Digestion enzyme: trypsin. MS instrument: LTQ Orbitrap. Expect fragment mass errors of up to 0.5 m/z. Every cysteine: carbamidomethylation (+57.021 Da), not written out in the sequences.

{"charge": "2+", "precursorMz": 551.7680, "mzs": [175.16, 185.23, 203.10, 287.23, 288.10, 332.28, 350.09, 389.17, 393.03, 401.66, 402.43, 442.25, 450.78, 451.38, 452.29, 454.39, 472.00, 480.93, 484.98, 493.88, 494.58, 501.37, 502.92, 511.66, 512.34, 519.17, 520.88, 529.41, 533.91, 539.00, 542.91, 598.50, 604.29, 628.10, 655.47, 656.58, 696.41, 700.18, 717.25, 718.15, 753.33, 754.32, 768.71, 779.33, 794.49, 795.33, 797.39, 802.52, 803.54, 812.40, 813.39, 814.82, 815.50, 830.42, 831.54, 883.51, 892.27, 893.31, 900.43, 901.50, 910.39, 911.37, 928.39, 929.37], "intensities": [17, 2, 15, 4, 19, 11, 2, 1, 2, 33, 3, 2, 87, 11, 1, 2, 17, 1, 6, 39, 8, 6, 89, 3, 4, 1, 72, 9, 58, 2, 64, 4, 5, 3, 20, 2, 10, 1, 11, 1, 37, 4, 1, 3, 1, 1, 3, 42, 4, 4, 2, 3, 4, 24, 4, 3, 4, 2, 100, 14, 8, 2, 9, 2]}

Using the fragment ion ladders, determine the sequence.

The precursor sits at m/z 551.7680 with charge 2+, so the neutral mass is 1101.521 Da.

y series, reading in from the C-terminus, initial value water plus a proton (19.018):
y1 175.16: +156.14 = R
y2 288.10: +112.94 = L/I
y4 529.41: +241.31 = tentatively K/Q + L/I, order unknown
y? 696.41: +167.00 = an unassigned stretch
y? 753.33: +56.92 = G
y? 900.43: +147.10 = F
Step from the final y ion to the whole peptide (MH+): 202.10 = tentatively A + M, or D + S, or T + T, order unknown

Series: b; read from: N-terminus; start: a proton (1.007):
b2 203.10: +202.09 = tentatively A + M, or D + S, or T + T, order unknown
b? 815.50: +612.40 = an unassigned stretch
b? 928.39: +112.89 = L/I
Last b ion to whole peptide (MH+, less water): 156.13 = R

These singly charged ions give only part of the sequence: <202.09>FG<167.00><241.31>LR. Each L may be isoleucine.

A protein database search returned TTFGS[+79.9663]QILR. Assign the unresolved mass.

202.09: TT, 202.095 by calculation
167.00: S[+79.9663], 166.998 by calculation
241.31: QI, 241.143 by calculation
Calculated mass 1101.522 Da; observed 1101.521 Da.

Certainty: 99%
Fragment ions:
- 175.16: y(1)
- 288.10: y(2)
- 529.41: y(4)
- 696.41: y(5)
- 753.33: y(6)
- 900.43: y(7)
- 450.78: y(7)++
- 501.37: y(8)++
- 203.10: b(2)
- 815.50: b(7)
- 928.39: b(8)
- 512.34: y(4)-NH3
- 598.50: y(5)-H3PO4
- 655.47: y(6)-H3PO4
- 802.52: y(7)-H3PO4
- 883.51: y(7)-NH3
- 401.66: y(7)-H3PO4++
- 332.28: b(3)-H2O
- 604.29: b(6)-H3PO4
- 717.25: b(7)-H3PO4
- 797.39: b(7)-H2O
- 830.42: b(8)-H3PO4
- 910.39: b(8)-H2O
- 502.92: p-H3PO4++
- 542.91: p-H2O++
- 656.58: y(6)-H3PO4 isotope
- 718.15: b(7)-H3PO4 isotope
- 754.32: y(6) isotope
- 803.54: y(7)-H3PO4 isotope
- 831.54: b(8)-H3PO4 isotope
- 901.50: y(7) isotope
- 929.37: b(8) isotope